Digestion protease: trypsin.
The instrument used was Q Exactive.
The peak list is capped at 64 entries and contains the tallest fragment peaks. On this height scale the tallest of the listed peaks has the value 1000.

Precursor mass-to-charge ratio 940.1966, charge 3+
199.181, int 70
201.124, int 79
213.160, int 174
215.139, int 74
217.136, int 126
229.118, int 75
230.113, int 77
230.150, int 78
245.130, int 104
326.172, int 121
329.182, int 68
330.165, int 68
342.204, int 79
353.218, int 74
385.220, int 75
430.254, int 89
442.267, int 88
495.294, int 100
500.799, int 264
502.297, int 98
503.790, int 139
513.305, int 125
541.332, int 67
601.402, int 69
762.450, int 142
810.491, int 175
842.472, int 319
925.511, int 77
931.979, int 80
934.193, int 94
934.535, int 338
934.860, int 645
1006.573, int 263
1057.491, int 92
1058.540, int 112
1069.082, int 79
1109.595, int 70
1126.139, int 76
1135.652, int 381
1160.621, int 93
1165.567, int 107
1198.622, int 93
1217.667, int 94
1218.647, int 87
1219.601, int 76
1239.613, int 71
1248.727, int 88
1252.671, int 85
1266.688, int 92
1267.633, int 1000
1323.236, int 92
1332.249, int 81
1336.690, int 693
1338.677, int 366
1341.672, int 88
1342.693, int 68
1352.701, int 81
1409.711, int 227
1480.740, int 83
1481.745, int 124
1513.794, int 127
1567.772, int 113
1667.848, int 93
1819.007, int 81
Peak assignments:
601.402 → y5
500.799 → y8^2+ +RNE
842.472 → y15^2+
1069.082 → y20^2+
385.220 → b3 +RVE
810.491 → b8
1135.652 → b11 +PID
1248.727 → b12 +I
1819.007 → b18
1109.595 → b21^2+ +RNE
1252.671 → y11-NH3
1323.236 → y25-NH3^2+
502.297 → b10-NH3^2+
934.193 → precursor-H2O^3+
934.535 → precursor-NH3^3+
326.172 → int(PID)
342.204 → int(IDI)
Best candidate: RVEALIGAPIDIISTGPDRNETIVLR (90%)
Modifications: none; Precursor error: -1.2 ppm; Bond coverage: 7 of 25; Observed mass: 2817.568 Da